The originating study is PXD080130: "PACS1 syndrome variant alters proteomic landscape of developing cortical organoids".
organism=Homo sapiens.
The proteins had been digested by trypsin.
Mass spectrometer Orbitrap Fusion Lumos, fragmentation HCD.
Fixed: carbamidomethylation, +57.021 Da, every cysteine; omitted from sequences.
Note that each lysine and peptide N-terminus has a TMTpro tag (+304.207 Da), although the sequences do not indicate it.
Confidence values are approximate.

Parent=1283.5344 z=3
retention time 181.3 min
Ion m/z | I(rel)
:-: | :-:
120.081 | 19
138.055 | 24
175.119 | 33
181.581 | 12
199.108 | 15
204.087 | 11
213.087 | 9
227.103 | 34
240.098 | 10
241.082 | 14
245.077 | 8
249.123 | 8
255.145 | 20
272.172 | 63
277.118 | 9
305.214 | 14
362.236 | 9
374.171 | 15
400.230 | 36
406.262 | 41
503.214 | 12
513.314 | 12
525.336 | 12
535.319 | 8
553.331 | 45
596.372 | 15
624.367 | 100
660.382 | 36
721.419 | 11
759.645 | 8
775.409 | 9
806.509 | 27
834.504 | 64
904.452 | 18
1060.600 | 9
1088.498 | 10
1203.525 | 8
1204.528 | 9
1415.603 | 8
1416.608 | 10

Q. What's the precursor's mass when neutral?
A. 3847.581 Da, from (m/z − 1.00728) × 3.

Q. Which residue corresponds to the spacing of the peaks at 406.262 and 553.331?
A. Peak-to-peak difference 147.069; matches phenylalanine (F), residue mass 147.068.

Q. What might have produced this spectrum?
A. TFAPLPEFEQEEDDGEVT(+79.97)EDS(+79.97)DEDFIQPR (confident)

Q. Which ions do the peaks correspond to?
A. [(175.119, "y(1)"), (272.172, "y(2)"), (400.230, "y(3)"), (513.314, "y(4)"), (660.382, "y(5)"), (775.409, "y(6)"), (904.452, "y(7)"), (406.262, "b(1)"), (553.331, "b(2)"), (624.367, "b(3)"), (721.419, "b(4)"), (834.504, "b(5)"), (1060.600, "b(7)"), (255.145, "y(2)-NH3"), (1088.498, "y(9)-H3PO4"), (1203.525, "y(10)-H3PO4"), (535.319, "b(2)-H2O"), (525.336, "a(2)"), (596.372, "a(3)"), (806.509, "a(5)"), (199.108, "int PE-CO"), (227.103, "int PE"), (245.077, "int ED"), (249.123, "int EF-CO"), (277.118, "int EF"), (374.171, "int PEF"), (503.214, "int PEFE"), (120.081, "imm. F"), (305.214, "tag ion"), (1204.528, "y(10)-H3PO4 M+1")]

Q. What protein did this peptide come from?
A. E3 ubiquitin-protein ligase TRIM33 (TRIM33, Q9UPN9), residues 1085 to 1113.